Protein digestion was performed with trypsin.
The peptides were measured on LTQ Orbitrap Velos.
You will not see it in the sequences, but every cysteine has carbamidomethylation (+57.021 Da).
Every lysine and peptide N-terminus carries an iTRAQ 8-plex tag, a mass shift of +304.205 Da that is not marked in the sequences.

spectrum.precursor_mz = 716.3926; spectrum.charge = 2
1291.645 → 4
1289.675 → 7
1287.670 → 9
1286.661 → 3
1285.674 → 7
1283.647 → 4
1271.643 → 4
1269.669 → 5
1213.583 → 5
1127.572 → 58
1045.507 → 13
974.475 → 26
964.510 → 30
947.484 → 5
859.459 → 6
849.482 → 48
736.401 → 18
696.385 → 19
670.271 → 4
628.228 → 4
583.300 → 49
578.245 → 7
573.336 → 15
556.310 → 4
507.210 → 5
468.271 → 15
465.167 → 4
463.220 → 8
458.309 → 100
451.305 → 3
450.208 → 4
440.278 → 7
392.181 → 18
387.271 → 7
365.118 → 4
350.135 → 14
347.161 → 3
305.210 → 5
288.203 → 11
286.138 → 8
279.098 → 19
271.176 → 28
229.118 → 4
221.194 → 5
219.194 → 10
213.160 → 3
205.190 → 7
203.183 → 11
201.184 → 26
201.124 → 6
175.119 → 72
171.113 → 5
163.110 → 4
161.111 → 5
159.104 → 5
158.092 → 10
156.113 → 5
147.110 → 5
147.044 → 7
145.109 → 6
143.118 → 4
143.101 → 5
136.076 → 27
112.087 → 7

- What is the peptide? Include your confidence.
  - YDIYDAVLR (prob. 99%)

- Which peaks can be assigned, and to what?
  y4 458.309 | y1 175.119 | b2 583.300 | y7 849.482 | y8 964.510 | y2-NH3 271.176 | immonium Y 136.076 | b5 974.475 | internal YD 279.098 | b3 696.385 | internal DIY 392.181 | y6 736.401 | b1 468.271 | y5 573.336 | internal YDA 350.135 | b6 1045.507 | y2 288.203 | y1-NH3 158.092 | internal DAV 286.138 | internal IYDA 463.220 | a1 440.278 | y3 387.271 | immonium R-NH3 112.087 | b4 859.459 | internal DI-CO 201.124 | y8-NH3 947.484 | intact tag 305.210 | internal DIYD 507.210 | internal AV 171.113 | internal DI 229.118 | y5-NH3 556.310 | internal AV-CO 143.118 | internal VL 213.160

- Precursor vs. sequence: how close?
  The calculated value is m/z 716.3929, and the resulting error is -0.4 ppm.

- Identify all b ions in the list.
  b1, b2, b3, b4, b5 and b6.

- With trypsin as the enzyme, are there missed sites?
  None.